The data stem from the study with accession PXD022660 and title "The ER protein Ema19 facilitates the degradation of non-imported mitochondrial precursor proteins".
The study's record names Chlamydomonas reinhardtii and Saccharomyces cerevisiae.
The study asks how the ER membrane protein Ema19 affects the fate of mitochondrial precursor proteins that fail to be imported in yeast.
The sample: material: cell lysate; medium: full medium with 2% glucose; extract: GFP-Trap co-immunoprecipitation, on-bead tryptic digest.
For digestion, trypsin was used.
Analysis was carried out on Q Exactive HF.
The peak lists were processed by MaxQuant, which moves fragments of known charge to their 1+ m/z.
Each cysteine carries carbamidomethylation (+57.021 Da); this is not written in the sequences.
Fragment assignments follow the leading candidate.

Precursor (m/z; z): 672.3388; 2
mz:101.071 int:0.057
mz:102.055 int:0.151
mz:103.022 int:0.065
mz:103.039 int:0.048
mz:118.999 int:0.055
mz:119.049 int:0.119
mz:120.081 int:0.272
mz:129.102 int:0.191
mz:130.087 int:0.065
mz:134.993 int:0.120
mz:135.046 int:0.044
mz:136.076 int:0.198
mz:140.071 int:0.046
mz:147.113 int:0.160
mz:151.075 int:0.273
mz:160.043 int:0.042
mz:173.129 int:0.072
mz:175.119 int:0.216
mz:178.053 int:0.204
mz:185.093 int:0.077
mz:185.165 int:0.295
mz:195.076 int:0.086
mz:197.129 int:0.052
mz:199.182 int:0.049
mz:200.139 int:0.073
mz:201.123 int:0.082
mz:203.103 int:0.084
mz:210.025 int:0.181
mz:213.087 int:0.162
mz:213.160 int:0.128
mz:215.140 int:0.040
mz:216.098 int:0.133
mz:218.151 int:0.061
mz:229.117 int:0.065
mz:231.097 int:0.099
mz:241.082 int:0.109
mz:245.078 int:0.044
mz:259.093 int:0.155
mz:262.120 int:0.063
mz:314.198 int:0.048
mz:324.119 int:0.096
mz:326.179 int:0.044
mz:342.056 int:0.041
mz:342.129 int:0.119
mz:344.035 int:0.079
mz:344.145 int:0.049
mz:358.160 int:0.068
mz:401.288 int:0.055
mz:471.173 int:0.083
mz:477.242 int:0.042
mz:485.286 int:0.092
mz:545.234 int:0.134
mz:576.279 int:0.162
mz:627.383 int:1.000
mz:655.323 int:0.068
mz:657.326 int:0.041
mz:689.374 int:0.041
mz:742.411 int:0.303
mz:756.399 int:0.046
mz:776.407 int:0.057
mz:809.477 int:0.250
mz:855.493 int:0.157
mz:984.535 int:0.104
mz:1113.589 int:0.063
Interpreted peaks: 175.119 (y1 +R), 401.288 (y3 +LL), 627.383 (y5 +PE), 314.198 (y5^2+), 742.411 (y6 +D), 855.493 (y7 +I), 984.535 (y8 +E), 1113.589 (y9 +E), 231.097 (b2 +ET), 213.087 (b2-18), 342.129 (b3-18), 471.173 (b4-18), 102.055 (a1), 203.103 (a2), 358.160 (int(EID))
Hits:
1. ETEEIDPELLR | 0.99
Mods: none | Error: +1.1 ppm | Cleavages seen: 7 of 10 | From protein: Large ribosomal subunit protein uL18 (RPL5, P26321) | Location: 186-196 | Neutral mass: 1342.663 Da | Order not fixed by the main ion series: E1-T2, P7-E8